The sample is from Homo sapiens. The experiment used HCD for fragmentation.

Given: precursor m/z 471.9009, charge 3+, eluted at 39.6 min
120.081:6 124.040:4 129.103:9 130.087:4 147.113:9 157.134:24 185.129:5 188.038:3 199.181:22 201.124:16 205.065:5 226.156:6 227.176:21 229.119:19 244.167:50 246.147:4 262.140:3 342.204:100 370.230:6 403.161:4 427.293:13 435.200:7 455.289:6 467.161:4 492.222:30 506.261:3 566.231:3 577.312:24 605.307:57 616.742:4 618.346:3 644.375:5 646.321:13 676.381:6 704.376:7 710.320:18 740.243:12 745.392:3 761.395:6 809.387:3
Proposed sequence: RYDGLVGM[Oxidation]FDPK (firm)
Formula: C63H96N16O19S; Theoretical neutral mass: 1412.6758 Da; Bond coverage: 8 of 11; Measured neutral mass: 1412.681 Da; Order taken from the database: R1-D3, F9-D10
Assignments: b(5) 605.31; y(2) 244.17; b(4) 492.22; a(5) 577.31; y(6) 710.32; y(6)-64 646.32; y(1)-18 129.10; y(1) 147.11; b(6) 704.38; b(3) 435.20; y(2)-18 226.16; b(7) 761.40; a(6) 676.38; immonium F 120.08; int GM[Oxidation]FD 467.16; y(1)-17 130.09; y(4) 506.26; y(7) 809.39; y(7)-64 745.39